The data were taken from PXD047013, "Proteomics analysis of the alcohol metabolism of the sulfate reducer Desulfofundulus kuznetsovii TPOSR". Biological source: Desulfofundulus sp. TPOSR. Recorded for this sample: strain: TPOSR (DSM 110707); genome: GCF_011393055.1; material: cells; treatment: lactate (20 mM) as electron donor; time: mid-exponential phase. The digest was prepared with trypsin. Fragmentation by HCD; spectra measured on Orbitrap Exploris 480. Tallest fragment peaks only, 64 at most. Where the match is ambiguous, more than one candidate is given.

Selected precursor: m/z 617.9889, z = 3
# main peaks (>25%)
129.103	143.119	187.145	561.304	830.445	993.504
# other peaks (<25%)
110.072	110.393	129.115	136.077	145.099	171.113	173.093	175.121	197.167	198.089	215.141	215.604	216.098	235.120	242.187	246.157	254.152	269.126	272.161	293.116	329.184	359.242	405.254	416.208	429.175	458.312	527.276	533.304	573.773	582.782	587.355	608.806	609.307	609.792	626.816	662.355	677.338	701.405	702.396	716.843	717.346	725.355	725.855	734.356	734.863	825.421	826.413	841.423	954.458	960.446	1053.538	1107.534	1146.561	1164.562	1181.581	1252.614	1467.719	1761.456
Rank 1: GITINTAQVEYETEKR
Estimated confidence: 0.75
Also possible: none found
Ion assignments: immonium R (129.12), immonium Y (136.08), a2 (143.12), b2 (171.11), y1 (175.12), b3-H2O (254.15), b3 (272.16), internal-TIN (329.18), y4 (533.30), y9-NH3++ (582.78), y10++ (626.82), y5 (662.36), y11++ (677.34), y12-H2O++ (725.36), y12-NH3++ (725.86), y12++ (734.36), y12++ isotope (734.86), y6 (825.42), y14++ (841.42), y7 (954.46), y8 (1053.54), y9-NH3 (1164.56), y9 (1181.58), y10 (1252.61), y12 (1467.72)